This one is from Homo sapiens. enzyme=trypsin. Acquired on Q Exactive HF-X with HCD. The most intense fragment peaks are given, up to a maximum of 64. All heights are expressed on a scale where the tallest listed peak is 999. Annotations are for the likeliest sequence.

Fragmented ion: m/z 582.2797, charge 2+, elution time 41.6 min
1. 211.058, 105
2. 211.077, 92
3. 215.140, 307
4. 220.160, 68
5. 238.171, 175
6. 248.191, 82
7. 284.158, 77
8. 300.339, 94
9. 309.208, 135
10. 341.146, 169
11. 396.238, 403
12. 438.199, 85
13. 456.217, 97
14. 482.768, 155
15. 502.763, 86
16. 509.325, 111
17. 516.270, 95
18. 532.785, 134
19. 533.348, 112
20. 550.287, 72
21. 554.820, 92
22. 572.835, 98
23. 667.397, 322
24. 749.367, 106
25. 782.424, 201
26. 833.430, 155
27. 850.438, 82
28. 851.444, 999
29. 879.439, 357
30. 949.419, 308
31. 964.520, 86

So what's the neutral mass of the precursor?
A neutral mass of 1162.545 Da follows from (m/z − 1.00728) × 2.

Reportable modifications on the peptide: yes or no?
Yes. Modification(s): phosphorylation on S3 and a SILAC label on K11.

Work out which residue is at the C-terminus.
Lysine, K.

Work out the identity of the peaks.
  215.140 b2
  220.160 y2-H2O
  238.171 y2
  284.158 b3-H3PO4
  309.208 y3
  396.238 y4
  482.768 y10-H3PO4++
  509.325 y5
  667.397 y7
  782.424 y8
  851.444 y9-H3PO4
  949.419 y9
  964.520 y10-H3PO4

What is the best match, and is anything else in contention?
* TIS[Phospho]DGTISASK[Label:2H(4)] 0.99